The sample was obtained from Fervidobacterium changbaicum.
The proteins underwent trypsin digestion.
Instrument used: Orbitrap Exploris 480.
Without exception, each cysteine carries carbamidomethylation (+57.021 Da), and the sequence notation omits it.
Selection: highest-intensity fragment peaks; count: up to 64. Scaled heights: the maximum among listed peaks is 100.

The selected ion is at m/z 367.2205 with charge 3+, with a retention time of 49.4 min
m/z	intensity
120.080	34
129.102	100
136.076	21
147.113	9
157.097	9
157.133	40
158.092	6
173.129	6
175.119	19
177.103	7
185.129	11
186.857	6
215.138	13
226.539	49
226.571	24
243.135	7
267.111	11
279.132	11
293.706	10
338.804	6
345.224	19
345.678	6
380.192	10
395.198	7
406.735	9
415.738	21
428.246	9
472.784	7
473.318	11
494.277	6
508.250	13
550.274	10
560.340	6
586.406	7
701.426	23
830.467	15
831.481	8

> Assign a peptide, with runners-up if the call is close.
#1 GVIEDLKAVR 0.99

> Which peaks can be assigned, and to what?
- 129.102: a2+
- 157.097: b2+
- 158.092: y1-NH3+
- 175.119: y1+
- 215.138: IE-CO internal
- 243.135: IE internal
- 293.706: y5++
- 345.224: y3+
- 406.735: y7-H2O++
- 415.738: y7++
- 473.318: y4+
- 586.406: y5+
- 701.426: y6+
- 830.467: y7+

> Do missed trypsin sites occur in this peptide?
The missed-cleavage count is 1, with no cut after K7.

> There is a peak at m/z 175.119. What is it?
The identity of the m/z 175.119 peak is y1+: the last residue (R), charge 1+.